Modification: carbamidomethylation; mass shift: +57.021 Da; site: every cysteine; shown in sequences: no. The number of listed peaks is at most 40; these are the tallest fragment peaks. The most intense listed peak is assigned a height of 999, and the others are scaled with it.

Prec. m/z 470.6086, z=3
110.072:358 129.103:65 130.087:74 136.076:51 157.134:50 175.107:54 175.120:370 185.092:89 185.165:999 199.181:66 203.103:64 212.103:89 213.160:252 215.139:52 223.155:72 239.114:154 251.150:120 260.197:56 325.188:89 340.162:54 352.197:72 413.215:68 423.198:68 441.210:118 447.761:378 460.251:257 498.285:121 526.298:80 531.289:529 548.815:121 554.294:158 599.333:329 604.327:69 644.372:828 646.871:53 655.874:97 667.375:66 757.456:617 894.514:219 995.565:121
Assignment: VLTTTHLLAGLDR
ID confidence: 99%
Runners-up: none found
Formula: C62H108N18O19 | Share of listed intensity explained: 85% | Bonds covered: 9 of 12 | Precursor neutral mass: 1408.804 Da | Order taken from the database: G10-D12
Peak assignments:
175.12  y1
460.25  y4
531.29  y5
644.37  y6
757.46  y7
894.51  y8
447.76  y8++
995.57  y9
498.29  y9++
599.33  y11++
655.87  y12++
213.16  b2
646.87  y12-H2O++
185.17  a2
175.11  internal-TT-CO
185.09  internal-TT-H2O
203.10  internal-TT
215.14  internal-LT
223.16  internal-HL-CO
239.11  internal-TH
251.15  internal-HL
340.16  internal-TTH
352.20  internal-THL
441.21  internal-TTTH
110.07  immonium H

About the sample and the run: The material is from Moorella thermoacetica ATCC 39073. Recorded for this sample: strain: ATCC 39073; material: spores; treatment: sporulation at 55 °C; medium: meat liver agar; extract: total spore protein extract. Peptides were produced with trypsin as the protease. Acquisition details: instrument Exactive Plus, fragmentation HCD.